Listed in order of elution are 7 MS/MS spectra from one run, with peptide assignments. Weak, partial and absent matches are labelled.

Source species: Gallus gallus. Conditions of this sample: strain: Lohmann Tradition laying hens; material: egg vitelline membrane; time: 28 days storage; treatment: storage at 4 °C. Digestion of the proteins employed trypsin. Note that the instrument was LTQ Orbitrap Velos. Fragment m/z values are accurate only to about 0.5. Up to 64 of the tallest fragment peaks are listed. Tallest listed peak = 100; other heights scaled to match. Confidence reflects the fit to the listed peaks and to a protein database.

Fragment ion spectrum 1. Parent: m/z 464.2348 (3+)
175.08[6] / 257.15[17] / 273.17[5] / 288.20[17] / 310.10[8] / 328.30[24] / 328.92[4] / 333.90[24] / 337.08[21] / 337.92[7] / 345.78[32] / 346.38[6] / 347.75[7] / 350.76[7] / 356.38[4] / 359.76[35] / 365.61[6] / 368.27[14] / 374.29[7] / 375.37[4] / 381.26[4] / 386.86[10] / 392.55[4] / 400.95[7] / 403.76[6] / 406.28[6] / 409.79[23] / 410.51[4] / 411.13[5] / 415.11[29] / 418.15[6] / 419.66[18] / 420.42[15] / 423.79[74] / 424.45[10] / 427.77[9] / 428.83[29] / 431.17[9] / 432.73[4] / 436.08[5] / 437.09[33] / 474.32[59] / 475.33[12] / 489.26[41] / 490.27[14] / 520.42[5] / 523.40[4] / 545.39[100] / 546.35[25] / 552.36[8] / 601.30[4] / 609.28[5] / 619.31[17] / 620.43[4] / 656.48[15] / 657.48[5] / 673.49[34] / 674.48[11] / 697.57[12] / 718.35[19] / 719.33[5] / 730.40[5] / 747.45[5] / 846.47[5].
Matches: {"C(+57.02)KGTD(+57.02)VQAWIR": "less likely", "C(+57.02)K(+57.02)GTDVQAWIR": "less likely", "(+57.02)-C(+57.02)KGTDVQAWIR": "less likely"}
The peaks do not settle the modification site.
Interpreted peaks for the leading candidate: y1+ at 175.08, y2+ at 288.20, y3+ at 474.32, y4+ at 545.39, y4++ at 273.17, y5+ at 673.49, y5++ at 337.08, y6++ at 386.86, y8++ at 523.40, b5+ at 619.31, b5++ at 310.10, b6+ at 718.35, b6++ at 359.76, b7+ at 846.47, b7++ at 423.79, b5-H2O+ at 601.30, y3+ isotope at 475.33, y4+ isotope at 546.35, b5+ isotope at 620.43, y5+ isotope at 674.48, b6+ isotope at 719.33

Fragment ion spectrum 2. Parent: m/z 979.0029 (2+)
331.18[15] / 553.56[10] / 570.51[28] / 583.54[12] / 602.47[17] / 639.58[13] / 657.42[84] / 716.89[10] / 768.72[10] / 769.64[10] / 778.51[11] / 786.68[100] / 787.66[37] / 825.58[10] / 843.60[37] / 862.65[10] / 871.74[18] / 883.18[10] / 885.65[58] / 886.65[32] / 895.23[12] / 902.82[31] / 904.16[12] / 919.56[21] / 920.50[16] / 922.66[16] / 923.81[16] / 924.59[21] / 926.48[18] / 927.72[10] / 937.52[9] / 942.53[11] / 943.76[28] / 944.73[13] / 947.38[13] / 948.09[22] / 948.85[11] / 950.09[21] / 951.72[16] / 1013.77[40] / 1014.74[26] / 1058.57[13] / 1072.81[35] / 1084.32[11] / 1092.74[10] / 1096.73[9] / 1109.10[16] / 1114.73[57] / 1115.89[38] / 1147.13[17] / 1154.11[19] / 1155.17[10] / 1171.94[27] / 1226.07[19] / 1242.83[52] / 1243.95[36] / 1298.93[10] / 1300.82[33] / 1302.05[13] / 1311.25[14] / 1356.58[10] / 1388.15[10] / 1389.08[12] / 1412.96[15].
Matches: {"C(+39.99)KIC(+57.02)GLQTKVESPQGLR": "more likely than not"}
Interpreted peaks: y5+ at 570.51, y6+ at 657.42, y7+ at 786.68, y8+ at 885.65, y9+ at 1013.77, y10+ at 1114.73, y11+ at 1242.83, y13+ at 1412.96, b5+ at 602.47, b7+ at 843.60, b9+ at 1072.81, b10+ at 1171.94, b11+ at 1300.82, y5-NH3+ at 553.56, y6-H2O+ at 639.58, y7-NH3+ at 769.64, y10-H2O+ at 1096.73, b7-H2O+ at 825.58, b8-H2O+ at 926.48, y7+ isotope at 787.66, y8+ isotope at 886.65, y9+ isotope at 1014.74, y10+ isotope at 1115.89, y11+ isotope at 1243.95

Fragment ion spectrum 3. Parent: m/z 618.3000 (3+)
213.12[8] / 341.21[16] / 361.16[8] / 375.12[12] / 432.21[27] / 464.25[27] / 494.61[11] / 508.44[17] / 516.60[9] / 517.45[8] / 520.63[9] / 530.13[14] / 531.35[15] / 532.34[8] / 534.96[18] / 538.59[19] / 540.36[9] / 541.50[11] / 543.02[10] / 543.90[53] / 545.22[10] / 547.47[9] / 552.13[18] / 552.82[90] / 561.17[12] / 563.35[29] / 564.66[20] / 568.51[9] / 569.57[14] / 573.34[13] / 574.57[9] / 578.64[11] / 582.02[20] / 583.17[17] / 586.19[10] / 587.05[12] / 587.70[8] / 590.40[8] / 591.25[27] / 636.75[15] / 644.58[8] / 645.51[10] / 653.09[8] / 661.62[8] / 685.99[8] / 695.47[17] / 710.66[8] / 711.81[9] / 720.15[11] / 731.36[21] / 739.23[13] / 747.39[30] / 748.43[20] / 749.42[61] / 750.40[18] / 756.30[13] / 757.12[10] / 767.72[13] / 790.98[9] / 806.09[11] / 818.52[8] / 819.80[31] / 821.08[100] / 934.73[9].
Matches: unknown

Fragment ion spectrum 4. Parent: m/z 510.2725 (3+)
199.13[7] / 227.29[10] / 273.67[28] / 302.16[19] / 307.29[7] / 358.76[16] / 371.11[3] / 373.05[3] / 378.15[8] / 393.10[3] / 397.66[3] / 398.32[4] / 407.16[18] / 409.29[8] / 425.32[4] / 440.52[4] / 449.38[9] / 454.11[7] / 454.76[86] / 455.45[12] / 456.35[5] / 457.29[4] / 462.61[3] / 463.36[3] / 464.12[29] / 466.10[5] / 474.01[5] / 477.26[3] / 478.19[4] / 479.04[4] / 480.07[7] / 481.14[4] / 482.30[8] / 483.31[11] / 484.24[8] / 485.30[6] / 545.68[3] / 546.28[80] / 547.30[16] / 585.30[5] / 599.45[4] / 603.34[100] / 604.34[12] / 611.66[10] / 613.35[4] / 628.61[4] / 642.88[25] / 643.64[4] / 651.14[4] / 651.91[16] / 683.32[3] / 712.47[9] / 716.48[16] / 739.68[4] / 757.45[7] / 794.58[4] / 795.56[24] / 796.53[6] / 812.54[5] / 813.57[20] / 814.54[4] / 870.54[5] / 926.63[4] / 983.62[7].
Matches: {"LIN(+0.98)AADLTLGPAAC(+57.02)K": "highly likely"}
Intensity explained: 77%
Protein: Zona pellucida sperm-binding protein 3 (ZP3, P79762)
Organism: Gallus gallus
Order taken from the database: N3-D6, C14-K15
Interpreted peaks: y2+ at 307.29, y3+ at 378.15, y4+ at 449.38, y5+ at 546.28, y5++ at 273.67, y6+ at 603.34, y6++ at 302.16, y7+ at 716.48, y7++ at 358.76, y8++ at 409.29, y13++ at 651.91, b2+ at 227.29, b6+ at 599.45, b7+ at 712.47, b8+ at 813.57, b8++ at 407.16, b9+ at 926.63, b9++ at 464.12, b10+ at 983.62, y13-H2O++ at 642.88, b8-H2O+ at 795.56, b9-H2O++ at 454.76, b10-H2O++ at 483.31, y5+ isotope at 547.30, y6+ isotope at 604.34, b8-H2O+ isotope at 796.53, b8+ isotope at 814.54

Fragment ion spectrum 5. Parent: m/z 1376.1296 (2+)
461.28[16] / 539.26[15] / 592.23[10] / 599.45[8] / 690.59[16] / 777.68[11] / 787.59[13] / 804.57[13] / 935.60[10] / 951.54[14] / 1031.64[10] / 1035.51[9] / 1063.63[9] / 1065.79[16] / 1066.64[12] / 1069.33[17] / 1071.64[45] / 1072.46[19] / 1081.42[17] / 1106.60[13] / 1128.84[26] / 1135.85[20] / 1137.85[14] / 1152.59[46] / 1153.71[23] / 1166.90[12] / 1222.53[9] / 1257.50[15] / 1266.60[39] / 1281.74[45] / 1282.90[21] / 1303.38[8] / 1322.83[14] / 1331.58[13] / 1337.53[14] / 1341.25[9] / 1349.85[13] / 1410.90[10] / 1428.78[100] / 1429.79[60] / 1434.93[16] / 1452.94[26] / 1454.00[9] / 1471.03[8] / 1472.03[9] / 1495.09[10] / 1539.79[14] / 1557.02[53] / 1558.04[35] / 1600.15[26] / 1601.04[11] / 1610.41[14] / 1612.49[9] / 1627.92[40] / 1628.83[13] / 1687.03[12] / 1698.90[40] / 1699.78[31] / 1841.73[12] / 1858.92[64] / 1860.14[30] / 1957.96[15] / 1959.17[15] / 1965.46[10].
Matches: {"GYSLGNW(+15.99)VC(+57.02)AAKFESNFNTQATNR": "more likely than not"}
Interpreted peaks: y4+ at 461.28, y6+ at 690.59, y7+ at 804.57, y8+ at 951.54, y9+ at 1065.79, y10+ at 1152.59, y11+ at 1281.74, y12+ at 1428.78, y13+ at 1557.02, y14+ at 1627.92, y15+ at 1698.90, y16+ at 1858.92, y17+ at 1957.96, y19++ at 1137.85, b6+ at 592.23, b13+ at 1471.03, b15+ at 1687.03, b18++ at 1031.64, y13-NH3+ at 1539.79, y18-H2O++ at 1071.64, b9-H2O+ at 1035.51, b10-H2O+ at 1106.60, b13-H2O+ at 1452.94, y9+ isotope at 1066.64, y10+ isotope at 1153.71, y11+ isotope at 1282.90, y12+ isotope at 1429.79, b13-H2O+ isotope at 1454.00, b13+ isotope at 1472.03, y13+ isotope at 1558.04, y14+ isotope at 1628.83, y15+ isotope at 1699.78

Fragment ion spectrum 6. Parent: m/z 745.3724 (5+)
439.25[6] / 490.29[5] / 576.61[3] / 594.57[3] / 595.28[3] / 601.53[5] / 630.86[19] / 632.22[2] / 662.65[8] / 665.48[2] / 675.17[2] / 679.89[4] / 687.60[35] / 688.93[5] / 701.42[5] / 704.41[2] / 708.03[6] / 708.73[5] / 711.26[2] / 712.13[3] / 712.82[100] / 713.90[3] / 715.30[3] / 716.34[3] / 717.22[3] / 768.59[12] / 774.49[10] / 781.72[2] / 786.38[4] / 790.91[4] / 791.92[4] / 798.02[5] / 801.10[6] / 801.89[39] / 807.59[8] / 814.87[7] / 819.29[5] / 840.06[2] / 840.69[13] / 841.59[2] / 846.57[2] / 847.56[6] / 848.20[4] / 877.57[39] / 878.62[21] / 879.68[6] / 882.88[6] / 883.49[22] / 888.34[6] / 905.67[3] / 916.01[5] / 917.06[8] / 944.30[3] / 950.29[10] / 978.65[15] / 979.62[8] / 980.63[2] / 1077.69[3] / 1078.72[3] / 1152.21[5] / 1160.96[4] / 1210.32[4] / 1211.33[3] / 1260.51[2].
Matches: {"(+57.02)-HSSLNAAHNTVTFAAGLHEC(+57.02)GSVVQVTPDTLIYR": "less likely", "HSSLNAAH(+57.02)NTVTFAAGLHEC(+57.02)GSVVQVTPDTLIYR": "less likely", "H(+57.02)SSLNAAHNTVTFAAGLHEC(+57.02)GSVVQVTPDTLIYR": "less likely"}
The peaks do not settle the modification site.
Interpreted peaks for the leading candidate: y5+ at 665.48, y7+ at 877.57, y8+ at 978.65, y9+ at 1077.69, y26+++ at 950.29, y14++ or b22+++ at 774.49, y7+ isotope at 878.62, y8+ isotope at 979.62

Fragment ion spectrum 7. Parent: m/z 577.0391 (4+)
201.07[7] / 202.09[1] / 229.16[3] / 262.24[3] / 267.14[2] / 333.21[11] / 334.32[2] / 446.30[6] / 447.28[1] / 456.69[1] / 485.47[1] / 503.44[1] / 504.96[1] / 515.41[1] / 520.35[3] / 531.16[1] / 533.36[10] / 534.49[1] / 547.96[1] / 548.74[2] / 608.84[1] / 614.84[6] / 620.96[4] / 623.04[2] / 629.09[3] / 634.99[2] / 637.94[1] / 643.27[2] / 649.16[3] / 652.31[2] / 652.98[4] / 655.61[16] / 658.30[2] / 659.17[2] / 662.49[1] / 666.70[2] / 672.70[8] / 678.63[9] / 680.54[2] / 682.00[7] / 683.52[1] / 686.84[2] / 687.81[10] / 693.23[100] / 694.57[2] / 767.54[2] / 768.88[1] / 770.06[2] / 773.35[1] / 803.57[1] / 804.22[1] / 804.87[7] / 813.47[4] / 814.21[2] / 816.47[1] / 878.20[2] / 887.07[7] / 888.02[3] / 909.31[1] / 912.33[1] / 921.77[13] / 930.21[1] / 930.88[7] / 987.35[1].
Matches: {"DILNQITKPNDVYSFSLASR + an aluminium ion in place of three protons (+23.958 Da) (site open)": "highly likely"}
Interpreted peaks: y2+ at 262.24, y3+ at 333.21, y4+ at 446.30, y5+ at 533.36, y17+++ at 655.61, y18+++ at 693.23, b2+ at 229.16, b13++ at 770.06, b14++ at 813.47, b15++ at 887.07, b16-H2O++ at 921.77, a2+ at 201.07, y4+ isotope at 447.28, y5+ isotope at 534.49